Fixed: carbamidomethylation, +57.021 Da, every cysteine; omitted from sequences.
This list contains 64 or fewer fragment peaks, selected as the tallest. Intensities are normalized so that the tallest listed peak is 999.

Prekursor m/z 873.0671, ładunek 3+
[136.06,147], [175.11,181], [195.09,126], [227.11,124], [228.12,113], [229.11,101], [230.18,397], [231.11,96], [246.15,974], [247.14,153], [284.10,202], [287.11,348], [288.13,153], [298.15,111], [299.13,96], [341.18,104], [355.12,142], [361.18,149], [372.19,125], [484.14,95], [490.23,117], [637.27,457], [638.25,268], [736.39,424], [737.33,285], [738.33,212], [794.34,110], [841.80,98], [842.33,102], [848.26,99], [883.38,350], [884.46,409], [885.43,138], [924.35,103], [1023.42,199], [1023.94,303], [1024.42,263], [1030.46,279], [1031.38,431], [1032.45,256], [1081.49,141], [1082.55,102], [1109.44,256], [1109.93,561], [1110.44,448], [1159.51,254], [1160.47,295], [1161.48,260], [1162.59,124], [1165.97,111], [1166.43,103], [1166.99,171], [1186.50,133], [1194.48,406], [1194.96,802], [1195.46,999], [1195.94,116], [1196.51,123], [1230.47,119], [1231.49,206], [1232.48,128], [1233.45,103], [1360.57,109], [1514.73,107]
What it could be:
#1 TQGIGDTVYFGPEAEFFVFEDAR + a sodium ion in place of a proton (+21.982 Da) (site open)	0.90
From protein: Glutamine synthetase (Tery_3834, Q10XZ7) | Location: 120-142 | Observed mass: 2616.179 Da
Labelled peaks:
[136.06,147] imm Y, [175.11,181] y1+, [195.09,126] ?, [227.11,124] ?, [228.12,113] ?, [229.11,101] ?, [230.18,397] b2+, [231.11,96] ?, [246.15,974] y2+, [247.14,153] ?, [284.10,202] ?, [287.11,348] b3+, [288.13,153] ?, [298.15,111] ?, [299.13,96] ?, [341.18,104] ?, [355.12,142] ?, [361.18,149] y3+, [372.19,125] a4+, [484.14,95] ?, [490.23,117] y4+, [637.27,457] y5+, [638.25,268] ?, [736.39,424] y6+, [737.33,285] ?, [738.33,212] ?, [794.34,110] b15++, [841.80,98] ?, [842.33,102] y14++, [848.26,99] ?, [883.38,350] y7+, [884.46,409] ?, [885.43,138] ?, [924.35,103] ?, [1023.42,199] ?, [1023.94,303] y17++, [1024.42,263] ?, [1030.46,279] y8+, [1031.38,431] ?, [1032.45,256] ?, [1081.49,141] ?, [1082.55,102] ?, [1109.44,256] ?, [1109.93,561] y19++, [1110.44,448] ?, [1159.51,254] y9+, [1160.47,295] ?, [1161.48,260] ?, [1162.59,124] ?, [1165.97,111] y20++, [1166.43,103] ?, [1166.99,171] ?, [1186.50,133] b21++, [1194.48,406] ?, [1194.96,802] y21++, [1195.46,999] ?, [1195.94,116] ?, [1196.51,123] ?, [1230.47,119] y10+, [1231.49,206] ?, [1232.48,128] ?, [1233.45,103] ?, [1360.57,109] ?, [1514.73,107] ?

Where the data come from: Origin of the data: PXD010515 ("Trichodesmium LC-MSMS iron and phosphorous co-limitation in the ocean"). The sample derives from Trichodesmium erythraeum IMS101. Sample conditions: strain: IMS101. Enzyme used for proteolysis: trypsin. Spectra from Orbitrap Fusion. Fragments were measured at unit resolution, so match them within 0.5 m/z.